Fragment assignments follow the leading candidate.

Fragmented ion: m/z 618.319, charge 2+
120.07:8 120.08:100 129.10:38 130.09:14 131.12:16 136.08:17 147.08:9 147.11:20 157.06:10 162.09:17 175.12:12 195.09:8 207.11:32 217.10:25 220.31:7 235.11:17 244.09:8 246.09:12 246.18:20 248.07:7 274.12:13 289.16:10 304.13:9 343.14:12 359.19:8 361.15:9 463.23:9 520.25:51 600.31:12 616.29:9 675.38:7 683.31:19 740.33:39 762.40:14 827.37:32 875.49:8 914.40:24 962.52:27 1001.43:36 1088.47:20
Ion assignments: 129.10 (y1-H2O), 130.09 (y1-NH3), 147.11 (y1), 246.18 (y2), 274.12 (b2), 343.14 (b3-H2O), 361.15 (b3), 762.40 (y7), 875.49 (y8), 962.52 (y9)
Peptide: IC[Carbamidomethyl]SISGKEDVK
Match confidence: firm, 99%
Modified residues: carbamidomethylation on C2 | Molecular formula: C51H90N14O19S | Intensity explained: 23% | Bonds covered: 5 of 10 | Precursor neutral mass: 1234.623 Da | Order not shown by the fragments: I1-C2, S5-D9

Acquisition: Conditions of this sample: organism: Clostridium kluyveri-dominated enrichment culture; material: cell pellet; medium: mineral medium. enzyme=trypsin. Spectra from Q Exactive, fragmentation method HCD.